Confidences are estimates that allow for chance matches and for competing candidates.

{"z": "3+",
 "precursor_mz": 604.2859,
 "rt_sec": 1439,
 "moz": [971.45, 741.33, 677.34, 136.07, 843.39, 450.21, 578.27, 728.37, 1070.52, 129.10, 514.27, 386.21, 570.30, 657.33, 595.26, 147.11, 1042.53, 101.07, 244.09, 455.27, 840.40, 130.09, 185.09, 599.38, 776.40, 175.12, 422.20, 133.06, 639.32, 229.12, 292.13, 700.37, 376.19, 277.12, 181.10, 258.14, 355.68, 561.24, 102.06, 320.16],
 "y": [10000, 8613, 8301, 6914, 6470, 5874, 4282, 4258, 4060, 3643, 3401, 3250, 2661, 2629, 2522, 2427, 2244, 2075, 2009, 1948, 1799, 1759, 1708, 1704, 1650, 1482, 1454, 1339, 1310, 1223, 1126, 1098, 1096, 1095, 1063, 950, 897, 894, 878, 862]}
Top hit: RGLQDSADQVYQGAM(ox)R
Estimated probability: 99%
Mods: oxidation on M15; Mass error: -3.8 ppm
Labelled peaks: 101.07 -> immonium Q | 136.07 -> immonium Y | 175.12 -> y1 | 244.09 -> internal QD | 292.13 -> internal YQ | 320.16 -> b6-H2O++ | 355.68 -> b7-H2O++ | 386.21 -> y4-CH4SO | 422.20 -> b8++ | 450.21 -> y4 | 455.27 -> b4 | 514.27 -> y5-CH4SO | 561.24 -> y5-NH3 | 570.30 -> b5 | 578.27 -> y5 | 639.32 -> b6-H2O | 657.33 -> b6 | 677.34 -> y6-CH4SO | 700.37 -> a7 | 728.37 -> b7 | 741.33 -> y6 | 776.40 -> y7-CH4SO | 840.40 -> y7 | 843.39 -> b8 | 971.45 -> b9 | 1042.53 -> a10 | 1070.52 -> b10

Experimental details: Digestion of the proteins employed trypsin. The data come from Q Exactive HF-X.